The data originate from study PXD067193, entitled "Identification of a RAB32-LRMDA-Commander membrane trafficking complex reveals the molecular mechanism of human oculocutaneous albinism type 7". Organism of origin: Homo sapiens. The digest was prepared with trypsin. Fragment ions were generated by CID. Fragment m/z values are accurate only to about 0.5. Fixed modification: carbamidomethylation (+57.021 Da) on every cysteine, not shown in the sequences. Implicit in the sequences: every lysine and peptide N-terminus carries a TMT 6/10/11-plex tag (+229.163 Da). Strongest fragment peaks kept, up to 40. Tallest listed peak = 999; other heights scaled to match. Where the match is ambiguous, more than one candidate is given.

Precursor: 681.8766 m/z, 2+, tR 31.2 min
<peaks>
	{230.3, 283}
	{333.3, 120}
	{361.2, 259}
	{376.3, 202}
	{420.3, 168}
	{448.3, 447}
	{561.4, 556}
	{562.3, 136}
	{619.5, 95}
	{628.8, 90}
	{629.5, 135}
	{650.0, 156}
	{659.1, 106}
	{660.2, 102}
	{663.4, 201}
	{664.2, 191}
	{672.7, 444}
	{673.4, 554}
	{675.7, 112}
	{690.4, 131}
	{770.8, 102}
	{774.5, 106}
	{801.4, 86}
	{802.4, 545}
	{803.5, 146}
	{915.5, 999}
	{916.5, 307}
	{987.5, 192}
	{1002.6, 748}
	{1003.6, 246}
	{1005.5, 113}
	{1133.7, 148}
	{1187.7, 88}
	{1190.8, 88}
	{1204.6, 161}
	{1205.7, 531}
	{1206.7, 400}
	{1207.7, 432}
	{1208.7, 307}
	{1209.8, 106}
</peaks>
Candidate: MSPQEGQK
Match confidence: 0.99
Monoisotopic mass: 1361.7379 Da; Share of listed intensity explained: 56%; Cleavages seen: 5 of 7; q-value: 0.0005; Protein: E3 ubiquitin-protein ligase TRIM22 (TRIM22, Q8IYM9); Measured neutral mass: 1361.739 Da; Order not fixed by the main ion series: P3-Q4, G6-Q7
Peak labels:
m/z 376.3: y1
m/z 561.4: y3
m/z 690.4: y4
m/z 915.5: y6
m/z 1002.6: y7
m/z 361.2: b1
m/z 448.3: b2
m/z 802.4: b5
m/z 987.5: b7
m/z 801.4: y5-NH3
m/z 333.3: a1
m/z 420.3: a2
m/z 774.5: a5
m/z 672.7: precursor-H2O++
m/z 562.3: y3 13C
m/z 803.5: b5 13C
m/z 916.5: y6 13C
m/z 1003.6: y7 13C